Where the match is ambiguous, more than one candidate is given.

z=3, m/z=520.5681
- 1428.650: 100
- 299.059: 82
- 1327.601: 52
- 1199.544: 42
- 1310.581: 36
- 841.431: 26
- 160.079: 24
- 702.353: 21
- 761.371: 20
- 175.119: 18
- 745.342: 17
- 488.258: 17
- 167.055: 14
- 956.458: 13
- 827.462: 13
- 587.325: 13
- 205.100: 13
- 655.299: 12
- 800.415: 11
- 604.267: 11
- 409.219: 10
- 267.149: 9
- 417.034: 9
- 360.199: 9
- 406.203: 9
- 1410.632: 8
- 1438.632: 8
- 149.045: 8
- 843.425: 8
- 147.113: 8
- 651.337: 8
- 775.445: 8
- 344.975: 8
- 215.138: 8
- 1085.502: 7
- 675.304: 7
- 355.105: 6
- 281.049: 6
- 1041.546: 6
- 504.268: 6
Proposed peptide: MTQNEDRFEAYR (prob. 99%)
Chemical formula: C65H98N20O23S
Theoretical neutral mass: 1558.6834 Da
Error: -0.6 ppm
Share of listed intensity explained: 48%
Bond coverage: 8 of 11
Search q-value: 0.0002
Protein: TOG domain-containing protein (gcn-1, B3CJ34)
Neutral mass: 1558.682 Da
Order not shown by the fragments: R7-E9, A10-Y11
Peak identities: {"y1": 175.119, "a2": 205.100, "y3": 409.219, "y10-H2O++": 655.299, "y6": 841.431, "y7": 956.458, "y8": 1085.502, "y9": 1199.544, "y10-NH3": 1310.581, "y10": 1327.601, "y11-H2O": 1410.632, "y11": 1428.650}

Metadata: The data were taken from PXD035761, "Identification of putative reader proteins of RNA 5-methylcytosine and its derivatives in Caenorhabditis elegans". The sample was obtained from Caenorhabditis elegans. Recorded for this sample: material: whole worm lysate, RNA bait pulldown; time: gravid adult; medium: NGM plates with E. coli HB101. Protein cleavage by trypsin. Measured on Q Exactive. Multiply charged fragments may be listed at their singly charged m/z, since the data were charge-deconvoluted.